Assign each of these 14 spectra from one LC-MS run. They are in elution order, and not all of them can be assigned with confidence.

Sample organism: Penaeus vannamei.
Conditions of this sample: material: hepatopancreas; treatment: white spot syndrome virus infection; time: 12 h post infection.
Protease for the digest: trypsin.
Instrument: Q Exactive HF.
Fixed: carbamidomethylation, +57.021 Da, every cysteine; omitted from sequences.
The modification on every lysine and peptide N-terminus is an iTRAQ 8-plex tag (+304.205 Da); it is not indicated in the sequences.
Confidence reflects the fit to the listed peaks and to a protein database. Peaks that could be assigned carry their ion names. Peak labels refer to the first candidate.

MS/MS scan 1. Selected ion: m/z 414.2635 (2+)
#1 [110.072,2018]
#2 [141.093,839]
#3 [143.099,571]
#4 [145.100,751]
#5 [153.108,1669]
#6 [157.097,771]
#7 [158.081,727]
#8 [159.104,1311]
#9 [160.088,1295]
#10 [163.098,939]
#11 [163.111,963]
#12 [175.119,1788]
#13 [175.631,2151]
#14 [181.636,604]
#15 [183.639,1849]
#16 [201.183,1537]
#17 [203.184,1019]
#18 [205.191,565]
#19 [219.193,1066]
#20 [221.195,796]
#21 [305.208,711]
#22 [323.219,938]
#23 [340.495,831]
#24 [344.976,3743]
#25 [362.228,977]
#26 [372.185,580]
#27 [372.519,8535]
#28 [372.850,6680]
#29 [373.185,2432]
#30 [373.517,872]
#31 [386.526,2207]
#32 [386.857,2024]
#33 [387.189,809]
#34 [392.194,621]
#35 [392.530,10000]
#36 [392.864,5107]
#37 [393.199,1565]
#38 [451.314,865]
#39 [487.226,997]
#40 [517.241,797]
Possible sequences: no reliable match

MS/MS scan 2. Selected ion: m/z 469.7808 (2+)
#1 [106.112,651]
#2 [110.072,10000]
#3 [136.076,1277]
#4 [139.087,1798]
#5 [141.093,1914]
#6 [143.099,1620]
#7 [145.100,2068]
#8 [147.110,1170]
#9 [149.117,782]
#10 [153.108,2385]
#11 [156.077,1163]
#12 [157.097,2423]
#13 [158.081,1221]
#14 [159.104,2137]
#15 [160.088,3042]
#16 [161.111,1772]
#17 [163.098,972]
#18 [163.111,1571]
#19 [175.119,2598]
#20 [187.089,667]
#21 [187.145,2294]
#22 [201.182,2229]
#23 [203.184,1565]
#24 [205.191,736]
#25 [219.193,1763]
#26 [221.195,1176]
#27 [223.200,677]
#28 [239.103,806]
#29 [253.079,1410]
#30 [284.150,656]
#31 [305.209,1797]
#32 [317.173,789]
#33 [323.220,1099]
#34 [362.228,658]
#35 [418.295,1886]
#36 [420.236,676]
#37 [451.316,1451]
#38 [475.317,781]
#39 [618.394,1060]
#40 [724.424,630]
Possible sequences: no peptide assigned

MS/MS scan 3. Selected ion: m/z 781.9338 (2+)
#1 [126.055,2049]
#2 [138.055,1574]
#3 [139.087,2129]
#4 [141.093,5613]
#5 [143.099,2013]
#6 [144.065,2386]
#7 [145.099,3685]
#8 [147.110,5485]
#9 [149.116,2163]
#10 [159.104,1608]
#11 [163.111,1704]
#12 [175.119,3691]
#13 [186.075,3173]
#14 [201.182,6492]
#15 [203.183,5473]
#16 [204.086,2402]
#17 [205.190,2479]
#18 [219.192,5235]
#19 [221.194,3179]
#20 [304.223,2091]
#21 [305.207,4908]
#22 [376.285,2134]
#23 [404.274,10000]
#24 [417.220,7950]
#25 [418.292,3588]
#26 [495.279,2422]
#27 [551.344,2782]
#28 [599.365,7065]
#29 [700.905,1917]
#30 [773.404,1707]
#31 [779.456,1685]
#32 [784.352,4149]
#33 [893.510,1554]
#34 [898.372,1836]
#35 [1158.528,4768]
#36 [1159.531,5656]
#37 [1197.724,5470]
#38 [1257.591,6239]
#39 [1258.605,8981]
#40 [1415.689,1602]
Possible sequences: no confident match

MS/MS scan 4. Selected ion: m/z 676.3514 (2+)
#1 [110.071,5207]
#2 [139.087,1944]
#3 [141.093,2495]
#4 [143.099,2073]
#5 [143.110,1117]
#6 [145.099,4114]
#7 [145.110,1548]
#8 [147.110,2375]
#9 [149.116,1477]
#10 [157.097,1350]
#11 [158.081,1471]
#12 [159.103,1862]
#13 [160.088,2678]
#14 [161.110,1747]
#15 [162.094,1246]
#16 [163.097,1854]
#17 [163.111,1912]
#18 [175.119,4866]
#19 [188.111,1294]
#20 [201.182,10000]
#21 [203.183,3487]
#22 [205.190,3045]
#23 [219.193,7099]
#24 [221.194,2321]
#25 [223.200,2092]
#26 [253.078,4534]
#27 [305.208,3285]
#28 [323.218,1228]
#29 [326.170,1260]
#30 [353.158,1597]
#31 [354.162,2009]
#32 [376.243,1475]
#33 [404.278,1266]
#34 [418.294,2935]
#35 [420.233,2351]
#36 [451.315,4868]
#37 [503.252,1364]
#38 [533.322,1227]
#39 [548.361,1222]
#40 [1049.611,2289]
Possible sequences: no peptide assigned

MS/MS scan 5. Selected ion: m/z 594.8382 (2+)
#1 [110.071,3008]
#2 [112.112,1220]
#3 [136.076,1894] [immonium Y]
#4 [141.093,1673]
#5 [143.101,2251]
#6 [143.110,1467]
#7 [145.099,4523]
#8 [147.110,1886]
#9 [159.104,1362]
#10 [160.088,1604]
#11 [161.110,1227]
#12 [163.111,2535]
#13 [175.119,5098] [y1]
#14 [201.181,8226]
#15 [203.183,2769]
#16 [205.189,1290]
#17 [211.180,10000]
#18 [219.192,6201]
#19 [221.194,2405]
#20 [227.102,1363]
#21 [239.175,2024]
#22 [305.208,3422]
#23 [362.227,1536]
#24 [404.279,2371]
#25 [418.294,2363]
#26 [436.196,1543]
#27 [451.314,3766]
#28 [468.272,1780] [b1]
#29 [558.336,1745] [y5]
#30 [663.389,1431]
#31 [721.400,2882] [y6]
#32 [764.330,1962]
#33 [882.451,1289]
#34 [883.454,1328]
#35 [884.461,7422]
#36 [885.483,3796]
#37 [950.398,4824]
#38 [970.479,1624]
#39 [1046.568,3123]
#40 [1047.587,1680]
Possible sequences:
* YYGINVR 0.50

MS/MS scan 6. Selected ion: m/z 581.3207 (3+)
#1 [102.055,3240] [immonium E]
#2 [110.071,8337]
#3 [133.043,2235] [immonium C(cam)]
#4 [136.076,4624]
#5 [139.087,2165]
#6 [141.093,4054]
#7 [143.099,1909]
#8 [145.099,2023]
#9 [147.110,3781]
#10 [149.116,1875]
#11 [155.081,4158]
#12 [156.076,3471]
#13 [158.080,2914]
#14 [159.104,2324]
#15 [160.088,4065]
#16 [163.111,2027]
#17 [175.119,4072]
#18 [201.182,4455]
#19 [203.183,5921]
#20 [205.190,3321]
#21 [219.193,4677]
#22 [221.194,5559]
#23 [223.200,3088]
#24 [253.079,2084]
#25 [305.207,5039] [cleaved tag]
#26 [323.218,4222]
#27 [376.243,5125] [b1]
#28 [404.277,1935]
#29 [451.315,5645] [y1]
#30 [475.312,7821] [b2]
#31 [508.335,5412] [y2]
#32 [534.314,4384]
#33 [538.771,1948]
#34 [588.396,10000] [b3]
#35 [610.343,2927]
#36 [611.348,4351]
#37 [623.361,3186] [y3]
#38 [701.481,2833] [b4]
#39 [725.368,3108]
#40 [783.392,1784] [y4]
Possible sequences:
* AVLIEECDGK 0.98
Calculated mass: 1740.9541 Da

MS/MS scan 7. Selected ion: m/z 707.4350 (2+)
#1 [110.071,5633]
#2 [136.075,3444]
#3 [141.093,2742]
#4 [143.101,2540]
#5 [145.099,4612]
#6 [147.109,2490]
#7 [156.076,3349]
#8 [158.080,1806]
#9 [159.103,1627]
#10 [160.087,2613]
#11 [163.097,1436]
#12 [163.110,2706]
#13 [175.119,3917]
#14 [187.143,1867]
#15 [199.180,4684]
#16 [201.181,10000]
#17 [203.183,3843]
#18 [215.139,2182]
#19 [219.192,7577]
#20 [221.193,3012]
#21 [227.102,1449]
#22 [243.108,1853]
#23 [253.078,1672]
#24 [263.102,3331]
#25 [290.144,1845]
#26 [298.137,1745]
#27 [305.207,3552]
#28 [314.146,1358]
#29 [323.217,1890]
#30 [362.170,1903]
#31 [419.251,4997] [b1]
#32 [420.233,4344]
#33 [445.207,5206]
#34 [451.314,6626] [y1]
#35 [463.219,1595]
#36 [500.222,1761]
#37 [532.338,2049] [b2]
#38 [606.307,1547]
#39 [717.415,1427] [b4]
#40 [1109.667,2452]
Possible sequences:
* NIANFVK 0.55

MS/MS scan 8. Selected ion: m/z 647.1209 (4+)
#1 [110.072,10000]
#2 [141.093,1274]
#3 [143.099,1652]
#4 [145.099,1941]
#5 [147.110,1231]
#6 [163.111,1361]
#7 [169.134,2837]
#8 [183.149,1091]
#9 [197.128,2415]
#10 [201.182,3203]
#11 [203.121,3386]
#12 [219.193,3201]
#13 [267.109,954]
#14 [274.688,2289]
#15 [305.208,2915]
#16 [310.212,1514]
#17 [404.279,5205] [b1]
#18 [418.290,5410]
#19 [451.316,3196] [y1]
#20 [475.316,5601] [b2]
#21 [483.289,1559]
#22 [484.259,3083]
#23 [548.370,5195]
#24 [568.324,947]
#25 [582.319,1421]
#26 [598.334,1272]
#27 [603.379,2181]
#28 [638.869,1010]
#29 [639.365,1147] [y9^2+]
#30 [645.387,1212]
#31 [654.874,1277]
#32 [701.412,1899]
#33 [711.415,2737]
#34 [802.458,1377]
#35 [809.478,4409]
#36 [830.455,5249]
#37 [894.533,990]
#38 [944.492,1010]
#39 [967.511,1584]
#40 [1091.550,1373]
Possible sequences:
* VAAFTNISSLLGLNDSINK 0.55

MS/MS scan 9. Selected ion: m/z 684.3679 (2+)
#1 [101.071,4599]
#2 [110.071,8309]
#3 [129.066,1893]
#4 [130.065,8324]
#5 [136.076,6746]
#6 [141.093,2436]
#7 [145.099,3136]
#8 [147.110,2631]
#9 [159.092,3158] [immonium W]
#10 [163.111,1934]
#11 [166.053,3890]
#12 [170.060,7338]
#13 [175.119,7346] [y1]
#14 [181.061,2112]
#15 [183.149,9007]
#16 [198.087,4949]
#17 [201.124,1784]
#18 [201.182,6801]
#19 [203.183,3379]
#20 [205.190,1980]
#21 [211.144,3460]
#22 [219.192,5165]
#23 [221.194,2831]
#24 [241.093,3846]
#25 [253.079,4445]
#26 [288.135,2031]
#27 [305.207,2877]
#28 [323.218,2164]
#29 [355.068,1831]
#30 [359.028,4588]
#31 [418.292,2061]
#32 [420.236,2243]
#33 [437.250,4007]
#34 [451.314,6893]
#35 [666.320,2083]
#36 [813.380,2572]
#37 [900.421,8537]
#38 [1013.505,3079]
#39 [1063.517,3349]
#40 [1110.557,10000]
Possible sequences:
* SEIEFWPR 0.30

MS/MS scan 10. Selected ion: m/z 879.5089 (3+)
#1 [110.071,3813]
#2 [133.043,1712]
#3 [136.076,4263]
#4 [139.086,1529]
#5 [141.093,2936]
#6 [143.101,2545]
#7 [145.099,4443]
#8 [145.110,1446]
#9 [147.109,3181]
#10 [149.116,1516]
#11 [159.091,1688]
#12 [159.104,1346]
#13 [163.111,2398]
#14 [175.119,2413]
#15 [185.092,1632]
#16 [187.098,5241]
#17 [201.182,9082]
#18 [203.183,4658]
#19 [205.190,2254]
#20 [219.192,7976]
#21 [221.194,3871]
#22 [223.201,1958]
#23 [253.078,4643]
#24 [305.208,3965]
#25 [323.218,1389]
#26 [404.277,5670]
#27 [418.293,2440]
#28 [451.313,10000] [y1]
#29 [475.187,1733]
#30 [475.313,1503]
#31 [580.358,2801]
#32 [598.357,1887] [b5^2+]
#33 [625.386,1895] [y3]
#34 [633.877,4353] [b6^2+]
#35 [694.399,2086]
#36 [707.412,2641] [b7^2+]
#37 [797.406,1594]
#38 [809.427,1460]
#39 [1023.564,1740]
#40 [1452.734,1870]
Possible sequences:
* KSEELAFLNEELSSK 0.55

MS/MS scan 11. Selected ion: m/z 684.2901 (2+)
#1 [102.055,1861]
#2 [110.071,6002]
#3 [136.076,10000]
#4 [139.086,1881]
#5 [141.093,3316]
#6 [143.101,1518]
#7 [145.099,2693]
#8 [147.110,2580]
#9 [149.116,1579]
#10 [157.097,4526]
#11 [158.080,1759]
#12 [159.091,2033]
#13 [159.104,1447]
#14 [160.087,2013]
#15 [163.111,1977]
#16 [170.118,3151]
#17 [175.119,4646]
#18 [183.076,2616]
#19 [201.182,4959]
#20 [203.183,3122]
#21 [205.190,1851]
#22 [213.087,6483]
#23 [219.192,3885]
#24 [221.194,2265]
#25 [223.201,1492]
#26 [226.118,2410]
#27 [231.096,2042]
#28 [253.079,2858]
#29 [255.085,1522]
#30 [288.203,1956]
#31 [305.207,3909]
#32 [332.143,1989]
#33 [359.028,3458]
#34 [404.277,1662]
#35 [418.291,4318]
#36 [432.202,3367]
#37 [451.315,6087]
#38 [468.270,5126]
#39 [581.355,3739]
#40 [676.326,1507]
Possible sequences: not identified

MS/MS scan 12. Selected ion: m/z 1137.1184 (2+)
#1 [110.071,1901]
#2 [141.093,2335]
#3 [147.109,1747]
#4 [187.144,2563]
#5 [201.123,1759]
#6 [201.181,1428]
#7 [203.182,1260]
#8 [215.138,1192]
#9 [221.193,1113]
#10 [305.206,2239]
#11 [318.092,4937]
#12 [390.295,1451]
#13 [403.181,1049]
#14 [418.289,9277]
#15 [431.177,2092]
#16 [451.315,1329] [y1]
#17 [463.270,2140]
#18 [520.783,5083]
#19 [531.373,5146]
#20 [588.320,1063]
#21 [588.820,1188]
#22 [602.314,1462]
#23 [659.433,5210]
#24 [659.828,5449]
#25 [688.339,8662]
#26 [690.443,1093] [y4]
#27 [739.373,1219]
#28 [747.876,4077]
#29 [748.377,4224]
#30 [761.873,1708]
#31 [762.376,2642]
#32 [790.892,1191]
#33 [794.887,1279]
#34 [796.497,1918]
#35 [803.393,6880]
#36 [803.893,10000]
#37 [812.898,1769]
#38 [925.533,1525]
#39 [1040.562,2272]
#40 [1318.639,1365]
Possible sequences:
* FSLDSGNWVSVSPAAK 0.60

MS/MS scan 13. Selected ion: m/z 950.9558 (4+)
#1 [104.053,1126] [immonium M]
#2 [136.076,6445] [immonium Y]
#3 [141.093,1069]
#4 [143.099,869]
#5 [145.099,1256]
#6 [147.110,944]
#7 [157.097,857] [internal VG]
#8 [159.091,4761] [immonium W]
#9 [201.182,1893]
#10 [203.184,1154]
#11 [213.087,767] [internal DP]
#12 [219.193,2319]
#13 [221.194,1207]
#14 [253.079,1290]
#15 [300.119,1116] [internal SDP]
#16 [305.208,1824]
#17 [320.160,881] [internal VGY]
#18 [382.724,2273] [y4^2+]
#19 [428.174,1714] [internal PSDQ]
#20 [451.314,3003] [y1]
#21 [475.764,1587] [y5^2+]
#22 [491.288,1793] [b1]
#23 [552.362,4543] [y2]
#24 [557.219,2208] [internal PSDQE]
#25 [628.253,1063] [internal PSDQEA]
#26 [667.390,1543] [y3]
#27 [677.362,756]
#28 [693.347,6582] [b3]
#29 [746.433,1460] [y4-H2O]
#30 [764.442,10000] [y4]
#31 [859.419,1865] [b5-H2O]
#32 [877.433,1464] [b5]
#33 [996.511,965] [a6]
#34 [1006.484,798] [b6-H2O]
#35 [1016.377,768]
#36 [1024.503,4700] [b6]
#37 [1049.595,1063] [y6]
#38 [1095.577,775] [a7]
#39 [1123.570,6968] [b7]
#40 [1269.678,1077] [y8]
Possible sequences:
* WSDPSFVPSDQEAGTDDYMVGYVWPDTK 0.90
Calculated mass: 3799.7813 Da

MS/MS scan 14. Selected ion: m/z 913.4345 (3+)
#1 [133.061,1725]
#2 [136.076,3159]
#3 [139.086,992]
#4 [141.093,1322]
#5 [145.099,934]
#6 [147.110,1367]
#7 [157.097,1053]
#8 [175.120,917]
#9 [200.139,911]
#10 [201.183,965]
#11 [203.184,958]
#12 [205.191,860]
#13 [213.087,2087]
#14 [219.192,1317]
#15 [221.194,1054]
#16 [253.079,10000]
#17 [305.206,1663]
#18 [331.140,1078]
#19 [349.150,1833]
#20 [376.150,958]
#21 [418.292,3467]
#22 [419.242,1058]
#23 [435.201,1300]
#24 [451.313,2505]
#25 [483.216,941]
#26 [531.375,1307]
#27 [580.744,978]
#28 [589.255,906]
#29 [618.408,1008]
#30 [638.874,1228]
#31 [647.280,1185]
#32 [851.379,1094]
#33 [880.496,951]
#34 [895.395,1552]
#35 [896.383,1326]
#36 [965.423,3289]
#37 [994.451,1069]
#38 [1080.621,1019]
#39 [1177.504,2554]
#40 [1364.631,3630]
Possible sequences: not identified